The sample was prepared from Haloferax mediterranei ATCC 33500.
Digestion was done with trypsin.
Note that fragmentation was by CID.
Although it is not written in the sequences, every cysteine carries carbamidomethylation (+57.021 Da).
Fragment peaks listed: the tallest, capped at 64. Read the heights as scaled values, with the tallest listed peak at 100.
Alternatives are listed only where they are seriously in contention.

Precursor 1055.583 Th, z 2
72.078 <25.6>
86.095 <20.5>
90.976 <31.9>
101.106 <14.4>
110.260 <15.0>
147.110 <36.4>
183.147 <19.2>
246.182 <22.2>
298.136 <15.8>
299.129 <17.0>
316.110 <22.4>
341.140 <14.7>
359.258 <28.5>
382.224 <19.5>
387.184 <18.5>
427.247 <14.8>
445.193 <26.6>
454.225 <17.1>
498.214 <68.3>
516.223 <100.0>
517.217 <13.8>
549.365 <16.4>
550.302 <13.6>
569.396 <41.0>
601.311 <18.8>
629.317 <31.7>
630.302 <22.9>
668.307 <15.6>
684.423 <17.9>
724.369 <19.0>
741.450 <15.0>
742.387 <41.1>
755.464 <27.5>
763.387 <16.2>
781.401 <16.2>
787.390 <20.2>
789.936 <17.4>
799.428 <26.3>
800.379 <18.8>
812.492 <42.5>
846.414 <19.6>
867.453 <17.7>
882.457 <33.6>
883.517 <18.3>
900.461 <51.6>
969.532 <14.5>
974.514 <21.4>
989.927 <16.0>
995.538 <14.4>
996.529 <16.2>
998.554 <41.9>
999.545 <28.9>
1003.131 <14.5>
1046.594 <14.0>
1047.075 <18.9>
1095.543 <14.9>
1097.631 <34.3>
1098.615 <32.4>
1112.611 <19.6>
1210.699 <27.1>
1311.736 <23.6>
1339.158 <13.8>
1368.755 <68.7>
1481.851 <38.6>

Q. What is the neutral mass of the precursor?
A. Take the m/z, subtract 1.00728, multiply what remains by 2, and you get 2109.151 Da.

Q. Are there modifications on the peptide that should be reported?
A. Modifications to report: none.

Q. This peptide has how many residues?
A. Residue count: 21.

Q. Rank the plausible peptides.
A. DSLEAILGTLVDAGADPLLVK [0.99]

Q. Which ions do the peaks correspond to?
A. 72.078 = immonium V | 86.095 = immonium L/I | 101.106 = immonium K | 147.110 = y(1) | 246.182 = y(2) | 298.136 = b(3)-H2O | 359.258 = y(3) | 445.193 = b(4) | 498.214 = b(5)-H2O | 516.223 = b(5) | 569.396 = y(5) | 629.317 = b(6) | 684.423 = y(6) | 724.369 = b(7)-H2O | 742.387 = b(7) | 755.464 = y(7) | 781.401 = b(8)-H2O | 799.428 = b(8) | 812.492 = y(8) | 882.457 = b(9)-H2O | 883.517 = y(9) | 900.461 = b(9) | 995.538 = b(10)-H2O | 998.554 = y(10) | 1046.594 = p-H2O++ | 1047.075 = p-NH3++ | 1097.631 = y(11) | 1112.611 = b(11) | 1210.699 = y(12) | 1311.736 = y(13) | 1368.755 = y(14) | 1481.851 = y(15)